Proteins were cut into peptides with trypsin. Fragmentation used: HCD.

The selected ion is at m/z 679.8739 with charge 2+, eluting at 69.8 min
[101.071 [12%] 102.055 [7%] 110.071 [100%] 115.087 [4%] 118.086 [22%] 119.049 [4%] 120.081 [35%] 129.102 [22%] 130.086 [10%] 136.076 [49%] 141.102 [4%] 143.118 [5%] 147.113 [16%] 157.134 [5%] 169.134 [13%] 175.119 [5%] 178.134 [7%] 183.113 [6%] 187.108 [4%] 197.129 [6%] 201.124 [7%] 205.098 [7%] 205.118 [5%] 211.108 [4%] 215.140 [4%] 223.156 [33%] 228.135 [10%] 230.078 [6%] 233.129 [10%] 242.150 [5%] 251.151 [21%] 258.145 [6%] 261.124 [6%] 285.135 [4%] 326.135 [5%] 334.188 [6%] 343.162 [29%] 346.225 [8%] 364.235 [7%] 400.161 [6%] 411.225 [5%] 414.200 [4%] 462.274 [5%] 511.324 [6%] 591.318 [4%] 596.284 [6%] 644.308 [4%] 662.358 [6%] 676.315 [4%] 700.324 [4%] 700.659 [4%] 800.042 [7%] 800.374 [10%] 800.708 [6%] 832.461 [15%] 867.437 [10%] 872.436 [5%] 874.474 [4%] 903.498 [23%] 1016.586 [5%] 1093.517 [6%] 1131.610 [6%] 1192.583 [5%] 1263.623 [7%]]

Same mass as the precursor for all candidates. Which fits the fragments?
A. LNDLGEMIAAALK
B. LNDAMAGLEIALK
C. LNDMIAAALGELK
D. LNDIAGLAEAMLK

Best fit: D
Counting the matched b and y ions gives 6 for A, 6 for B, 5 for C and 10 for D.

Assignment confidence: 99%
Ion assignments: 102.055: E immonium; 129.102: y1-H2O; 130.086: y1-NH3; 147.113: y1; 211.108: b2-NH3; 228.135: b2; 242.150: int. IAG; 326.135: b3-NH3; 343.162: b3; 414.200: int. NDIA; 462.274: y4; 591.318: y5; 662.358: y6; 832.461: y8; 903.498: y9; 1016.586: y10; 1131.610: y11